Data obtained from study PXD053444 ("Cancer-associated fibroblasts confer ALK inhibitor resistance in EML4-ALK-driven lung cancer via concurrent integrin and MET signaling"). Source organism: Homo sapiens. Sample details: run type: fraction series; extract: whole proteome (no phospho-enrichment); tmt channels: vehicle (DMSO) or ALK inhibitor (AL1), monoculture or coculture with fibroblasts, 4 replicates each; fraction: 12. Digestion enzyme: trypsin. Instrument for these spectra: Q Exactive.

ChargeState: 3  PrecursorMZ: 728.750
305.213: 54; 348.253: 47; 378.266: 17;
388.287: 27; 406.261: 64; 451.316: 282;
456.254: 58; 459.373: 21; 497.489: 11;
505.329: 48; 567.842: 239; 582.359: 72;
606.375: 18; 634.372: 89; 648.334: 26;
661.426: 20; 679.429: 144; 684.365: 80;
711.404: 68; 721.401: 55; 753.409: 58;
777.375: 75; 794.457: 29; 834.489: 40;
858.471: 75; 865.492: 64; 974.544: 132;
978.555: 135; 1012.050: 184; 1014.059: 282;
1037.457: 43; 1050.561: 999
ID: [TMTpro]-TVESITDIRADIDK[TMTpro]
How sure: secure
Modifications: a TMTpro tag on the N-terminus and a TMTpro tag on K14
Theoretical neutral mass: 2183.2295 Da
Share of listed intensity explained: 63%
Bond coverage: 10 of 13
Organism: Homo sapiens
Order taken from the database: T6-D7, I8-R9, I12-D13
Ion assignments:
ion	m/z
whole tag	305.21
a1+	378.27
b1+	406.26
y1+	451.32
int. DIRA	456.25
b2+	505.33
y7++	567.84
a3+	606.38
b3+	634.37
y3+	679.43
b4+	721.40
b11++	753.41
y4+	794.46
b5+	834.49
y5+	865.49
b7+	1050.56